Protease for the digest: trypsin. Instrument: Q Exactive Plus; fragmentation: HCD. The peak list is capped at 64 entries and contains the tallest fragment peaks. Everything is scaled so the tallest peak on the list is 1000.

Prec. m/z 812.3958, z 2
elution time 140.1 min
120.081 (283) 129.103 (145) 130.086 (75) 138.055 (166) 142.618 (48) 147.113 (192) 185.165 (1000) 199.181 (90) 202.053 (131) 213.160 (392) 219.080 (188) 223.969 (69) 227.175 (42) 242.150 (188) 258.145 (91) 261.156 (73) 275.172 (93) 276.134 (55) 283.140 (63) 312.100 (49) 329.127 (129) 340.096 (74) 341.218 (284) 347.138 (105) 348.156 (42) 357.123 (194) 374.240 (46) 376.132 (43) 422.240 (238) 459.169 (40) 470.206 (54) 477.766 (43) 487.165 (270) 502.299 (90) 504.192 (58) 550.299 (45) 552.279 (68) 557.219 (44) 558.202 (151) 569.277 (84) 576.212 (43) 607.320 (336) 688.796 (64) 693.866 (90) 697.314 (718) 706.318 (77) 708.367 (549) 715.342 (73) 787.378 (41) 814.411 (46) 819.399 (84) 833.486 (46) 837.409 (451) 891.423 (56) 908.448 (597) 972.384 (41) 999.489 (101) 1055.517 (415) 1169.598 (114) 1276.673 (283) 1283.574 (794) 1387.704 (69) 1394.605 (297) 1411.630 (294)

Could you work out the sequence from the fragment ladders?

The neutral mass of the precursor (m/z 812.3958, 2+) is 1622.777 Da.

From a start of water plus a proton (19.018), the y ions read from the C-terminal end:
y1 147.113: +128.095 = K
y2 275.172: +128.059 = Q
y3 422.240: +147.068 = F
y4 550.299: +128.059 = Q
y5 607.320: +57.021 = G
y6 708.367: +101.047 = T
y7 837.409: +129.042 = E
y8 908.448: +71.039 = A
y9 1055.517: +147.069 = F
y10 1283.574: +228.057 = C(+125.05)
y11 1411.630: +128.056 = Q
The whole peptide (MH+) lies 212.15 above the last y ion, matching a gap that could be L/I + V

b series, N-terminal residue first, counted from a proton (1.007):
b2 213.160: +212.153 = a gap that could be L/I + V
b3 341.218: +128.058 = Q
b4 569.277: +228.059 = C(+125.05)
b6 787.378: +218.101 = a gap that could be A + F

These singly charged ions give only part of the sequence: [212.153 Da]QC(nem)FAETGQFQK.

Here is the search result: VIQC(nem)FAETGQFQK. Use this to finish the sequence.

VI accounts for the 212.153 gap (calc. 212.152).
The peptide's calculated mass is 1622.776 Da.

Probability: 99%
Matched peaks: 120.081 imm(F), 129.103 y1-H2O+, 130.086 y1-NH3+, 147.113 y1+, 185.165 a2+, 213.160 b2+, 242.150 internal IQ, 258.145 y2-NH3+, 275.172 y2+, 276.134 internal QF, 329.127 internal QC(nem)-CO, 341.218 b3+, 348.156 internal FAE, 357.123 internal QC(nem), 376.132 internal C(nem)F, 422.240 y3+, 470.206 internal IQC(nem), 504.192 internal QC(nem)F, 550.299 y4+, 569.277 b4+, 576.212 internal C(nem)FAE, 607.320 y5+, 697.314 y11-H2O++, 706.318 y11++, 708.367 y6+, 787.378 b6+, 819.399 y7-H2O+, 837.409 y7+, 891.423 y8-NH3+, 908.448 y8+, 1055.517 y9+, 1283.574 y10+, 1394.605 y11-NH3+, 1411.630 y11+
Another precursor seems to contribute: AM(ox)QPMTNFAIQLNK [z=2] - 219.080 b2+, 261.156 y2+, 347.138 b3+, 374.240 y3+, 502.299 y4+, 833.486 y7+, 1276.673 y11+